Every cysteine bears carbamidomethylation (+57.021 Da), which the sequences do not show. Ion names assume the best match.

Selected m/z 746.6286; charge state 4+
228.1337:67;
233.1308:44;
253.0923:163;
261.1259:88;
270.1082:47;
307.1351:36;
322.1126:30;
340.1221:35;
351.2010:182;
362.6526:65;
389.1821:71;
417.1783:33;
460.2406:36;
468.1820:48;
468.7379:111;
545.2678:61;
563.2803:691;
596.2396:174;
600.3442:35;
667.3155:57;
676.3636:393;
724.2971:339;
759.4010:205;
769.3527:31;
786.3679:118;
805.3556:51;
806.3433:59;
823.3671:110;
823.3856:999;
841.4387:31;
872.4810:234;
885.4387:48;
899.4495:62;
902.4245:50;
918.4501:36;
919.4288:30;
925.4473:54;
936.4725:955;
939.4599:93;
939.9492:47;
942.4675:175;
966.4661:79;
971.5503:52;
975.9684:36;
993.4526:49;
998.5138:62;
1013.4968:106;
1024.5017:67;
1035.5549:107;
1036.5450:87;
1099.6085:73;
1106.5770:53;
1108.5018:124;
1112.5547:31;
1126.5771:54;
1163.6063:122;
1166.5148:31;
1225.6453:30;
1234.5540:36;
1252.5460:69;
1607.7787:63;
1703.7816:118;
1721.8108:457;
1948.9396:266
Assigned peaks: y3 +GFK (351.2010) | y5 +PD (563.2803) | y6 +L (676.3636) | y8 +LM[Oxidation] (936.4725) | y9 +V (1035.5549) | y10 +A (1106.5770) | y11 +G (1163.6063) | b2 +DH (253.0923) | b3 +S (340.1221) | b4 +Q (468.1820) | b5 +Q (596.2396) | b6 +Q (724.2971) | b6^2 (362.6526) | b7 +V (823.3671) | b10 +LGD (1108.5018) | b12 +GS (1252.5460) | b16 (1607.7787) | b17 +N (1721.8108) | b19^2 +VG (939.4599) | b20 +A (1948.9396) | b21^2 +V (1024.5017) | y5-18 (545.2678) | y7-64 (759.4010) | y8-64 (872.4810) | y9-64 (971.5503) | y11-64 (1099.6085) | b3-18 (322.1126) | b7-18 (805.3556) | b7-17 (806.3433) | b8-17 (919.4288) | b18-17^2 (902.4245) | b20-17^2 (966.4661) | QV internal (228.1337) | LM[Oxidation]-28 internal (233.1308) | LM[Oxidation] internal (261.1259) | PDG internal (270.1082) | PDGF internal (417.1783)
Best candidate: DHSQQQVLGDGSKGGLNVGAVLM[Oxidation]LPDGFK
Chance of being right: 99%
Modifications: oxidation on M23; Molecular formula: C128H207N37O43S; Error: -0.5 ppm; Intensity explained: 69%; Measured neutral mass: 2982.485 Da; Stretches of unproven order: D1-H2, L8-D10, G11-S12, K13-L16, L22-M23, P25-D26, G27-K29

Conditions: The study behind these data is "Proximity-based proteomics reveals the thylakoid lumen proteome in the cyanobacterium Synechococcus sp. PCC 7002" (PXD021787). The study covers Synechococcus sp. and Picosynechococcus sp. PCC 7002. Recorded for this sample: strain: PCC 7002; material: cells; medium: A+ medium, 37 °C, continuous light; treatment: biotin-phenol 2.5 mM 30 min then H2O2 10 mM 1 min (APEX2 labelling); extract: streptavidin enrichment of biotinylated proteins, on-bead trypsin digest. The protein sample was treated with trypsin for digestion. Which instrument? Q Exactive HF-X. The peak lists were processed by MaxQuant, which moves fragments of known charge to their 1+ m/z.